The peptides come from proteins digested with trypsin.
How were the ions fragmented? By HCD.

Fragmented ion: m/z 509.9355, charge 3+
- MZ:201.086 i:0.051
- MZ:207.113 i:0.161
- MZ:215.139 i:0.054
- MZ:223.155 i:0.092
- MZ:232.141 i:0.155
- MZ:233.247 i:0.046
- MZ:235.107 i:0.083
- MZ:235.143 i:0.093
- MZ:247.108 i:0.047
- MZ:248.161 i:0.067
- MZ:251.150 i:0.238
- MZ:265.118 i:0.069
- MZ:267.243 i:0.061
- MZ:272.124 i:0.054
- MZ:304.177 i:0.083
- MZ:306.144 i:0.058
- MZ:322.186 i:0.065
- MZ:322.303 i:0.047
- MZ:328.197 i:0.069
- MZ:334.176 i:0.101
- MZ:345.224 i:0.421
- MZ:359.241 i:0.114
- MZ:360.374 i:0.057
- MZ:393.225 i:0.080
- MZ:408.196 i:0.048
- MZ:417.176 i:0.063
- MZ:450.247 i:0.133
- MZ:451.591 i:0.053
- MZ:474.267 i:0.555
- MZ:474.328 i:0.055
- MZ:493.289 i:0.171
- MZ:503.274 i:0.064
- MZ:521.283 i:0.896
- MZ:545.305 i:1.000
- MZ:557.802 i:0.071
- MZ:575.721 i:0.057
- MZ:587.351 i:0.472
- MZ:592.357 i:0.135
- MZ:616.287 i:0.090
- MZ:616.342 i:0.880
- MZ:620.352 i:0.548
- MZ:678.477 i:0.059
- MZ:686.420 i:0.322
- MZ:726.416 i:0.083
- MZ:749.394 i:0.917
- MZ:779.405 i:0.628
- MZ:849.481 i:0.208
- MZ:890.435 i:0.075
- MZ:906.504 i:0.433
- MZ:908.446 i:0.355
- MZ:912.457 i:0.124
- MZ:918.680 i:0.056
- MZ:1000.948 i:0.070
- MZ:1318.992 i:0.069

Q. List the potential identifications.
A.
1. HLAAGAVEYAAELGR (almost certain)

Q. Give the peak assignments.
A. 545.305 is y5, 749.394 is b8, 521.283 is b6, 616.342 is y6, 779.405 is y7, 474.267 is y4, 620.352 is b7, 345.224 is y3, 908.446 is y8, 251.150 is b2, 493.289 is a6, 207.113 is int. YA-28, 232.141 is y2, 592.357 is a7, 450.247 is b5, 912.457 is b9, 223.155 is a2, 304.177 is b3-18, 235.107 is int. YA, 393.225 is b4, 890.435 is y8-18, 328.197 is y3-17, 322.186 is b3, 503.274 is b6-18, 306.144 is int. YAA, 272.124 is int. AAE, 201.086 is int. AE
Likely also present: LGYVLDAIR, 2+, precursor 510.30. Ions: 334.176 is b3, 359.241 is y3, 587.351 is y5, 686.420 is y6, 849.481 is y7, 906.504 is y8